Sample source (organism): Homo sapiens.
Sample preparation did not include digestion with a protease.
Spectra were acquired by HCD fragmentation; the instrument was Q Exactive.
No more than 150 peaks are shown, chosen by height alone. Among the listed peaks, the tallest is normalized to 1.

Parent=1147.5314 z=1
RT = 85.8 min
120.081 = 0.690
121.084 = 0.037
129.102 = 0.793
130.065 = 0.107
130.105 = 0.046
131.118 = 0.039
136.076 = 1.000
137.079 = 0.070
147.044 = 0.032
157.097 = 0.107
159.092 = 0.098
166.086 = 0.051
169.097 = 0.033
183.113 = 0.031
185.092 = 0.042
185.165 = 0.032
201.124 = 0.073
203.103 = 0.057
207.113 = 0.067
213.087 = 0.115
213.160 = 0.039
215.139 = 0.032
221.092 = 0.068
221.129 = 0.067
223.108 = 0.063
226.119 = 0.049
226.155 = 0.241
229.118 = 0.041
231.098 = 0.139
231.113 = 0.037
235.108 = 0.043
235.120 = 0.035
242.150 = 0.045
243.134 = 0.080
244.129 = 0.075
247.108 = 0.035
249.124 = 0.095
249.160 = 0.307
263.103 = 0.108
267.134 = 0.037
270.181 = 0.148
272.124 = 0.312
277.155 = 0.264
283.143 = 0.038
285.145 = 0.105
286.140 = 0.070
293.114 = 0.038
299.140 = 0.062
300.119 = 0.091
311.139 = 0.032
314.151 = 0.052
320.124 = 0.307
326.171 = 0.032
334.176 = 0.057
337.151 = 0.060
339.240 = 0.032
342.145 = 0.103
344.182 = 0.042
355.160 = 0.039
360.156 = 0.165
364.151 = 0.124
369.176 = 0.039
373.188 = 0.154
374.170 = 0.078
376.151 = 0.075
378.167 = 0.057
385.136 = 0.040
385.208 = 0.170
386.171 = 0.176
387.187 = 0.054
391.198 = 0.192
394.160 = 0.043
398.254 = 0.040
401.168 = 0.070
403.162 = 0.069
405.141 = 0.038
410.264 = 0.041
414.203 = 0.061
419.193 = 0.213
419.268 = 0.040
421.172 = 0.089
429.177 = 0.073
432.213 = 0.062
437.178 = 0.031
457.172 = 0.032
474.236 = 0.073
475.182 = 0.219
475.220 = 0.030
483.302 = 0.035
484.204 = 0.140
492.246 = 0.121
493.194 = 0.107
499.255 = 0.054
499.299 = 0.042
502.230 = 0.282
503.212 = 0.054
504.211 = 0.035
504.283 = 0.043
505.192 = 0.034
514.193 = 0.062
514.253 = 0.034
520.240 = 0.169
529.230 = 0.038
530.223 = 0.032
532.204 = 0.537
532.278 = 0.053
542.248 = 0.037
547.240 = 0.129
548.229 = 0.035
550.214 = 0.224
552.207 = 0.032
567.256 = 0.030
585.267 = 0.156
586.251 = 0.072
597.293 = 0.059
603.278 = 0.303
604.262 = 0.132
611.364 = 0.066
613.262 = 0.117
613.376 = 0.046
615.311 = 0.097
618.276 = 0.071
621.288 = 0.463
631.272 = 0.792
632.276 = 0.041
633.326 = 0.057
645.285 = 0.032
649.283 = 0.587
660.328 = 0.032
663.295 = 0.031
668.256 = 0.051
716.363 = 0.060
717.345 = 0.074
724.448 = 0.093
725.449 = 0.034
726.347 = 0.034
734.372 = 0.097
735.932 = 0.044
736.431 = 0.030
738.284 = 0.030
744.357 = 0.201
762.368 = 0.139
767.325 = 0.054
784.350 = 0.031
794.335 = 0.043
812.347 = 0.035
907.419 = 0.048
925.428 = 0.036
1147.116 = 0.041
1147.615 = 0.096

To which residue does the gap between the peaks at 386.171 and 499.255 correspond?
Between the peaks lies a gap of 113.084, matching leucine or isoleucine (L/I), for which the residue mass is 113.084.

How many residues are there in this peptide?
Peptide length = 10 residues.

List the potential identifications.
ETFDGVIYGF
Estimated probability: 99%

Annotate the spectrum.
mz,ion
120.081,imm F
121.084,imm F 13C
136.076,imm Y
137.079,imm Y 13C
166.086,y1
203.103,a2
223.108,y2
231.098,b2
270.181,int. GVI
272.124,int. DGV
320.124,int. FDG
334.176,int. IYG
364.151,int. TFD
378.167,b3
385.208,int. DGVI
386.171,y3
419.193,int. FDGV
421.172,int. TFDG
493.194,b4
499.255,y4
532.204,b5-H2O
550.214,b5
621.288,a6
631.272,b6-H2O
632.276,b6-H2O 13C
649.283,b6
734.372,a7
744.357,b7-H2O
762.368,b7
907.419,b8-H2O
925.428,b8